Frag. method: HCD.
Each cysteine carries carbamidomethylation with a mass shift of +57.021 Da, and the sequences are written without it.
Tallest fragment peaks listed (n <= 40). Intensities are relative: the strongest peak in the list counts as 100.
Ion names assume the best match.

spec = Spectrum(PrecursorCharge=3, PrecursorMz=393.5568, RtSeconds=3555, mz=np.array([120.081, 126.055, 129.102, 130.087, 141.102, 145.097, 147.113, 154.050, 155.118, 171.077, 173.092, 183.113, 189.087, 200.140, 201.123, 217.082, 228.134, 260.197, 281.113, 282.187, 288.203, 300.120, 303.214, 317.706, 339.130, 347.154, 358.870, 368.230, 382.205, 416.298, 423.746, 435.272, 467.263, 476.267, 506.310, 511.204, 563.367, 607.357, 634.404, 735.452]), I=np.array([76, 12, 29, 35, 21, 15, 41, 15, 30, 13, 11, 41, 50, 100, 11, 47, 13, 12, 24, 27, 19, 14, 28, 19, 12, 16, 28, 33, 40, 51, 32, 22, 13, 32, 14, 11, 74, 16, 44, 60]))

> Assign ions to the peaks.
| m/z | ion |
|---|---|
| 147.113 | y1 |
| 303.214 | y2 |
| 416.298 | y3 |
| 563.367 | y4 |
| 282.187 | y4 2+ |
| 634.404 | y5 |
| 317.706 | y5 2+ |
| 735.452 | y6 |
| 368.230 | y6 2+ |
| 476.267 | y8 2+ |
| 228.134 | b2 |
| 129.102 | y1-H2O |
| 130.087 | y1-NH3 |
| 423.746 | y7-H2O 2+ |
| 467.263 | y8-H2O 2+ |
| 200.140 | a2 |
| 145.097 | int. TA-CO |
| 173.092 | int. TA |
| 183.113 | int. LS-H2O |
| 189.087 | int. SE-CO |
| 201.123 | int. LS |
| 217.082 | int. SE |
| 120.081 | Imm-F |

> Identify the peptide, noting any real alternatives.
NLSETAFIRK
Estimated probability: 0.99

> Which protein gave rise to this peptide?
Phenazine biosynthesis-like domain-containing protein (PBLD, P30039), residues 43 to 52.

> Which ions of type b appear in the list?
b2.

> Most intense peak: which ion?
The peak at m/z 200.140 is assigned to a2, which represents the first 2 residues (NL), charge 1+, minus CO.